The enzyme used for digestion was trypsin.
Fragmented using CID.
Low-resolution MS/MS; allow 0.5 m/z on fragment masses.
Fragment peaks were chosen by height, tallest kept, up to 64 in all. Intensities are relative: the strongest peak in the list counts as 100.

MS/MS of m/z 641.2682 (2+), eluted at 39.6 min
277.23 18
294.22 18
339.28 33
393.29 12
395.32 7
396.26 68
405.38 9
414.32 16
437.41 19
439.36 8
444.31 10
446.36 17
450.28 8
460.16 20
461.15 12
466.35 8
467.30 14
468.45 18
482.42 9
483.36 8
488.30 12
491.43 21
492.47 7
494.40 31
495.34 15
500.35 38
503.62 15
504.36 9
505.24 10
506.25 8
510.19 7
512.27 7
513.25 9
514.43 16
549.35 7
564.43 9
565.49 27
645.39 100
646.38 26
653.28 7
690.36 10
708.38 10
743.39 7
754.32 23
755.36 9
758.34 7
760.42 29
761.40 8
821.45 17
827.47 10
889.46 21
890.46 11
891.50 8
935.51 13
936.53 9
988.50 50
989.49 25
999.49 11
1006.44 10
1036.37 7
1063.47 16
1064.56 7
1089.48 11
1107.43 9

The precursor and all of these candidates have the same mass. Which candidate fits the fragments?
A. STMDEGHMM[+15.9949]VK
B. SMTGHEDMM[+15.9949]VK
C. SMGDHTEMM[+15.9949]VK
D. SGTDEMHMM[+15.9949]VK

C.

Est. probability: 90%
Other possibilities: SMGDHTEM[+15.9949]MVK [5%]
Annotation (top candidate): 393.29 y3; 446.36 y7^2; 510.19 b5-18; 653.28 y5; 754.32 y6; 755.36 y6 13C; 758.34 b7; 889.46 b8; 890.46 b8 13C; 1006.44 y8; 1036.37 b9; 1063.47 y9; 1064.56 y9 13C